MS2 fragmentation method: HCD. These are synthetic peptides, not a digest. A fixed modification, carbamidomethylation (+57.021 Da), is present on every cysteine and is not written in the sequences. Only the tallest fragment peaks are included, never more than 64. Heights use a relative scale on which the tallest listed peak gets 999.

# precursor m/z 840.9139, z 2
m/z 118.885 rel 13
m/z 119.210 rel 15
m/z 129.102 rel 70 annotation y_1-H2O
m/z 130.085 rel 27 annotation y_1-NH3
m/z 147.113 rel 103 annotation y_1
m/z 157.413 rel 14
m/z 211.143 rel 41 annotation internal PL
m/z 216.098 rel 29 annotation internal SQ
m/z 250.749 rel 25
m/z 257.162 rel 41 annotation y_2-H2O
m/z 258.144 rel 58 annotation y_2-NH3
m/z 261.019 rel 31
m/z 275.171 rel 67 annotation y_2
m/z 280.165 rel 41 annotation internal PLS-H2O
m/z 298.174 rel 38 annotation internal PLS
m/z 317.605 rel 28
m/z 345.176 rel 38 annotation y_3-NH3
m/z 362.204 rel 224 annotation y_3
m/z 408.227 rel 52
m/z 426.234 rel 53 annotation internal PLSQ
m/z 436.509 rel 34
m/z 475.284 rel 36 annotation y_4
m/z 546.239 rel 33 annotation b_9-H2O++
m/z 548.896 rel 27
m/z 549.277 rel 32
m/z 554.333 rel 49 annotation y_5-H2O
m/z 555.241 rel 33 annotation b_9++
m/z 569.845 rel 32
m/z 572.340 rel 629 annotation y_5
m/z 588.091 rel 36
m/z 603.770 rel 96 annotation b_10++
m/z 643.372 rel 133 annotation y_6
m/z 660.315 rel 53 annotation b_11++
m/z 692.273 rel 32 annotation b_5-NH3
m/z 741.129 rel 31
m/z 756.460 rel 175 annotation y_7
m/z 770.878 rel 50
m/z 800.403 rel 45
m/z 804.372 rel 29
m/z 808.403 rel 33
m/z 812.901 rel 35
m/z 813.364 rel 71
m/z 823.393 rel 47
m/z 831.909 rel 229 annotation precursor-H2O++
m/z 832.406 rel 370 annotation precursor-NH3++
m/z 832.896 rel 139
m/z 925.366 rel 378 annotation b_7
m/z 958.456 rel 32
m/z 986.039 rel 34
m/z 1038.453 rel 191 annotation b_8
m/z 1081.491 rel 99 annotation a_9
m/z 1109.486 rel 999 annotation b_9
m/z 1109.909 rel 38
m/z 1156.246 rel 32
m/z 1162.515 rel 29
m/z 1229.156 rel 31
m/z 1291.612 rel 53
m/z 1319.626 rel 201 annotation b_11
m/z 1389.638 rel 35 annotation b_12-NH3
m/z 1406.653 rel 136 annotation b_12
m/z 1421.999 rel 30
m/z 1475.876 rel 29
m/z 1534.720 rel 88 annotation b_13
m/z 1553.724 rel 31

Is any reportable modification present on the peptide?
The answer is no.

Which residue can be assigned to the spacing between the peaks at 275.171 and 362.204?
Gap 87.033: serine (S), residue mass 87.032.

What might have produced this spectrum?
MFNRCTDLAPLSQK
ID confidence: 99%